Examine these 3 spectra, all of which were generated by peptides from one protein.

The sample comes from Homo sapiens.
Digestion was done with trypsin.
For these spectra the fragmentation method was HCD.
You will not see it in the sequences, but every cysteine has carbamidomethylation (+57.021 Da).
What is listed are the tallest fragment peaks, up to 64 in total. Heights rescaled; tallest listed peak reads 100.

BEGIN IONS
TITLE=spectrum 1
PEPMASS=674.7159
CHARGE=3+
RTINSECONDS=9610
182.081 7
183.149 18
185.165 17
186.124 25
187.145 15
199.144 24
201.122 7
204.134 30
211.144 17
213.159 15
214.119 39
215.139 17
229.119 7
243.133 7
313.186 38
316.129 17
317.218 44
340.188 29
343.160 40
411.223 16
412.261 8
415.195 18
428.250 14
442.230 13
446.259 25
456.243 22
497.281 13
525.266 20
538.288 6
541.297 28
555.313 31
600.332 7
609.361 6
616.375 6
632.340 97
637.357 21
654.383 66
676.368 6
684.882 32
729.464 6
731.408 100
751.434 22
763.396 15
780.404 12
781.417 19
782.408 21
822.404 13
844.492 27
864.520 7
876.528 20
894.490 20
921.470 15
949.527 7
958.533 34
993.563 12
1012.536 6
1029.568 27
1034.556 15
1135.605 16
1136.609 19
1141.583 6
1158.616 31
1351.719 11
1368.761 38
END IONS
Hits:
1. VVNVELPIEANLVWQ[Deamidated]LGK	99%
Matched peaks: y2 (204.134) | y3 (317.218) | y4 (446.259) | y5 (632.340) | y6 (731.408) | y7 (844.492) | y8 (958.533) | y9 (1029.568) | y10 (1158.616) | y12 (1368.761) | y12²⁺ (684.882) | b2 (199.144) | b3 (313.186) | b4 (412.261) | b5 (541.297) | b6 (654.383) | b7 (751.434) | b8 (864.520) | b9 (993.563) | y2-H2O (186.124) | y4-H2O (428.250) | y9-NH3 (1012.536) | y10-NH3 (1141.583) | y12-NH3 (1351.719) | y12-NH3²⁺ (676.368) | b6-NH3 (637.357) | int(LP-CO) (183.149) | int(LV-CO) (185.165) | int(VE-CO) (201.122) | int(LP) (211.144) | int(LV) (213.159) | int(VN) (214.119) | int(EL-CO) (215.139) | int(VE) (229.119) | int(EL) (243.133) | int(WQ[Deamidated]) (316.129) | int(ELP) (340.188) | int(NVE) (343.160) | int(PIEA) (411.223) | int(VWQ[Deamidated]) (415.195) | int(VNVE) (442.230) | int(NVEL) (456.243) | int(PIEAN) (525.266)

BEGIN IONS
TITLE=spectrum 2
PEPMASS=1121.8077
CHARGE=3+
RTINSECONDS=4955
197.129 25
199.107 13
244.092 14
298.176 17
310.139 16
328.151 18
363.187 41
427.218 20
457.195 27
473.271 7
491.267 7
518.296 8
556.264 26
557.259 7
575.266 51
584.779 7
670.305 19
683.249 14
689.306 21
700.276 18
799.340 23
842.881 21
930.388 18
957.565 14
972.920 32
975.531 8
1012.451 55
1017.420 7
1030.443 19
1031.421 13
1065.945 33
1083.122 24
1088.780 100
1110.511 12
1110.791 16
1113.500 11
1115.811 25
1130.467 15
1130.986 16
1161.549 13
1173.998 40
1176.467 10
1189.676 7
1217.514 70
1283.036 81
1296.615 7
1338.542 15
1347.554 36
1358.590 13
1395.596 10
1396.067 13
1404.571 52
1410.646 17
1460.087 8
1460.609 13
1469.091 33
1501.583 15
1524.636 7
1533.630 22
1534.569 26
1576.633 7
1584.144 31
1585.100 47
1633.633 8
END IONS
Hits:
1. VPTEENEMSSEADMECLN[Deamidated]QRPPENPDTDK	90%
2. VPTEENEMSSEADMECLNQ[Deamidated]RPPENPDTDK	5%
Matched peaks for the first candidate: y3 (363.187) | y5 (575.266) | y6 (689.306) | y9 (1012.451) | y10²⁺ (584.779) | y11 (1296.615) | y14²⁺ (842.881) | y16²⁺ (972.920) | y17²⁺ (1030.443) | y18²⁺ (1065.945) | y19²⁺ (1130.467) | y20²⁺ (1173.998) | y21²⁺ (1217.514) | y22²⁺ (1283.036) | y23²⁺ (1347.554) | y24²⁺ (1404.571) | y25²⁺ (1469.091) | y26²⁺ (1533.630) | y27²⁺ (1584.144) | y28³⁺ (1088.780) | b2 (197.129) | b3 (298.176) | b4 (427.218) | b5 (556.264) | b6 (670.305) | b7 (799.340) | b8 (930.388) | b9 (1017.420) | b20²⁺ (1176.467) | y5-H2O (557.259) | y23-H2O²⁺ (1338.542) | y24-NH3²⁺ (1396.067) | y25-H2O²⁺ (1460.087) | y25-NH3²⁺ (1460.609) | y26-H2O²⁺ (1524.636) | parent-H2O³⁺ (1115.811) | int(PT) (199.107) | int(EN) (244.092) | int(PTE-H2O) (310.139) | int(PTE) (328.151) | int(PTEE) (457.195) | int(PTEENE) (700.276)

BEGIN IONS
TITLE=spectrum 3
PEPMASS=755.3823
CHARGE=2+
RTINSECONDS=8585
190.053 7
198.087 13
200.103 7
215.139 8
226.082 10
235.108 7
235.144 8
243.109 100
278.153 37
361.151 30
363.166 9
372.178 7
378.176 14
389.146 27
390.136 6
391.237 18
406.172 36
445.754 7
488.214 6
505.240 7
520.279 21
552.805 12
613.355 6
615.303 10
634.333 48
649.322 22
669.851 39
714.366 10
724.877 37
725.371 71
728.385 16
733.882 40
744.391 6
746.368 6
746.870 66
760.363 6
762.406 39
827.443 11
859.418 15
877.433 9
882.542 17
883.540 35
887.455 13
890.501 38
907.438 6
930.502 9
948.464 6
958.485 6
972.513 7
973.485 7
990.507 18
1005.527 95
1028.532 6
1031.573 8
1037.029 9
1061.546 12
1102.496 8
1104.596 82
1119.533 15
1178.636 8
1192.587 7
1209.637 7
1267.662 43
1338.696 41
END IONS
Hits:
1. [Carbamyl]-QAYVDKLEELMK	99%
Matched peaks: y2 (278.153) | y3 (391.237) | y4 (520.279) | y5 (649.322) | y6 (762.406) | y7 (890.501) | y7²⁺ (445.754) | y8 (1005.527) | y9 (1104.596) | y9²⁺ (552.805) | y10 (1267.662) | y10²⁺ (634.333) | y11 (1338.696) | y11²⁺ (669.851) | b2 (243.109) | b3 (406.172) | b4 (505.240) | b9 (1119.533) | y6-H2O (744.391) | b2-NH3 (226.082) | b3-NH3 (389.146) | b4-NH3 (488.214) | b9-NH3 (1102.496) | a3 (378.176) | parent-NH3²⁺ (746.870) | int(AY) (235.108) | int(LEE) (372.178)

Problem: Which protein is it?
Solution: Heat shock protein 105 kDa (HSPH1, Q92598).

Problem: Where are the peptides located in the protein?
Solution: VPTEENEMSSEADMECLNQRPPENPDTDK (501-529), VVNVELPIEANLVWQLGK (591-608), QAYVDKLEELMK (686-697).

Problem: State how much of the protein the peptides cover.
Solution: 59 of the 858 residues, or 7%.